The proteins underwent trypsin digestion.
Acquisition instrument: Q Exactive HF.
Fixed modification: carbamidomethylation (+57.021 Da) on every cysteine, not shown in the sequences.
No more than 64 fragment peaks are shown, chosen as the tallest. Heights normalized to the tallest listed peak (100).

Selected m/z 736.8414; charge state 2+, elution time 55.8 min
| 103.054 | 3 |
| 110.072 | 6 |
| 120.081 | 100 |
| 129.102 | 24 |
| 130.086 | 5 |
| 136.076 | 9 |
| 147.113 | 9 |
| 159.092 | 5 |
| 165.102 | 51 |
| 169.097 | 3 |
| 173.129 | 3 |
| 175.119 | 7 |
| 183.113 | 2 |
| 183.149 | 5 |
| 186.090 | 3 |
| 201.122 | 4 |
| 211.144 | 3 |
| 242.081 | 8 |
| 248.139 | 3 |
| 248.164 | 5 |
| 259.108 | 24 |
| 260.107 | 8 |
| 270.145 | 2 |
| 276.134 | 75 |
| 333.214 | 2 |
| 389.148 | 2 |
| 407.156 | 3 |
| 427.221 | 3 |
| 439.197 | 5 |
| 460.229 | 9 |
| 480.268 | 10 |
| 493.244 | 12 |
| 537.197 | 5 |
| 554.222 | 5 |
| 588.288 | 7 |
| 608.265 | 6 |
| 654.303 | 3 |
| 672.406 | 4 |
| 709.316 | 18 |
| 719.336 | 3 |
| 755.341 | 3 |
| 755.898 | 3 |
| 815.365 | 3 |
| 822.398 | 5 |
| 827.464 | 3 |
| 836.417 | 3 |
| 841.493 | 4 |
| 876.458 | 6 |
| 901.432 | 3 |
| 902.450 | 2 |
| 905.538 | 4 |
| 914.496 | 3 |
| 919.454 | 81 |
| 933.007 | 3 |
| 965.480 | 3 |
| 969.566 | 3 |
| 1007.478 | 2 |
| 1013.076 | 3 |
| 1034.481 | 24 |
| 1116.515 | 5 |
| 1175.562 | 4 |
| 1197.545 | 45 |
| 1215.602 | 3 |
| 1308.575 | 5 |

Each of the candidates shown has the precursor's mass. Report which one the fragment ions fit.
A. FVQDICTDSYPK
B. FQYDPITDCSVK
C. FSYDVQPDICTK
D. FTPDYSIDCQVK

The answer is B, FQYDPITDCSVK. Looking at matched b and y ions, we get 1 for A, 13 for B, 2 for C and 1 for D.

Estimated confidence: 0.99
Peak assignments:
ion	m/z
y1	147.113
y3	333.214
y4	493.244
y5	608.265
y6	709.316
y7	822.398
y8	919.454
y8++	460.229
y9	1034.481
y10	1197.545
b2	276.134
b3	439.197
b4	554.222
y1-H2O	129.102
y1-NH3	130.086
y11-H2O++	654.303
b2-NH3	259.108
b4-NH3	537.197
a2	248.139
int. PI-CO	183.149
int. PI	211.144
int. QYD	407.156
int. DPIT	427.221
F immonium	120.081
Y immonium	136.076